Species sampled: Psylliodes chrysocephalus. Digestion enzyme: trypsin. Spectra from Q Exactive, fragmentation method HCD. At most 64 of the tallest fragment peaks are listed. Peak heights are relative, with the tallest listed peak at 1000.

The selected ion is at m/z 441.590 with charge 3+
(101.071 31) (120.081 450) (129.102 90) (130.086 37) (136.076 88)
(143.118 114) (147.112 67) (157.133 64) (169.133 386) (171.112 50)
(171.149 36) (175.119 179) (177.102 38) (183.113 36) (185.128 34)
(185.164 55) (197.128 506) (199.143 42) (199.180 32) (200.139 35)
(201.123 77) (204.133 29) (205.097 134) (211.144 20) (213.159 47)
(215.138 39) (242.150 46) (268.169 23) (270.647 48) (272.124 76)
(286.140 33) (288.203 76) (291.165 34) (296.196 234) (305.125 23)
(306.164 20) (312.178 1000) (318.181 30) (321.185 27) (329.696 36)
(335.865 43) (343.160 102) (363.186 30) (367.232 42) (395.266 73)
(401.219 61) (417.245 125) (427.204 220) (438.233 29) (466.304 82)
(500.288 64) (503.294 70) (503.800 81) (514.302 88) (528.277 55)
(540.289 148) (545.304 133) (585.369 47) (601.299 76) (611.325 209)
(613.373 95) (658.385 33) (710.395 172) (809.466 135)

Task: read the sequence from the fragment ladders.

With m/z 441.590 and charge 3+, the precursor has a neutral mass of 1321.748 Da.

The y series is read from the C-terminus and starts from water plus a proton (19.018):
y1 175.119: +156.101 = R
y2 312.178: +137.059 = H
y3 427.204: +115.026 = possibly D
y4 540.289: +113.085 = L/I
y5 611.325: +71.036 = A
y6 710.395: +99.070 = V
y7 809.466: +99.071 = V
Gap between the last y ion and the whole peptide (MH+): 513.29 = a gap that this step does not resolve

b ladder (N-terminus first), start = proton (1.007):
b2 205.097: +204.090 = maybe F + G; order not shown
b3 318.181: +113.084 = L/I
b5 514.302: +196.121 = maybe P + V; order not shown
b6 613.373: +99.071 = V

The steps fix [204.090]L[196.121]VVAL[115.026]HR, where a mass stands for residues that they leave open. Mass does not tell L from I, so L stands for either.

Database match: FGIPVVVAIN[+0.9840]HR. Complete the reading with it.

Gap 204.090 -> FG (204.090)
Gap 196.121 -> PV (196.121)
Gap 115.026 -> N[+0.9840] (115.027)
Whole peptide: calculated 1321.751 Da, measured 1321.748.

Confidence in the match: firm
Peak labels: y2 312.178 | int. PV 197.128 | imm(F) 120.081 | int. PV-CO 169.133 | int. PVV 296.196 | y3 427.204 | y5 611.325 | y1 175.119 | y6 710.395 | y4 540.289 | y7 809.466 | b2 205.097 | int. GI-CO 143.118 | b6 613.373 | b5 514.302 | int. PVVVA 466.304 | y9^2 iso1 503.800 | int. PVVV 395.266 | y9^2 503.294 | int. AI-CO 157.133 | int. GI 171.112 | y4^2 270.647 | y9^3 335.865 | int. VV 199.143 | int. GIPV 367.232 | a2 177.102 | int. VV-CO 171.149 | int. AI 185.128 | b3 318.181 | int. IP 211.144 | y5^2 306.164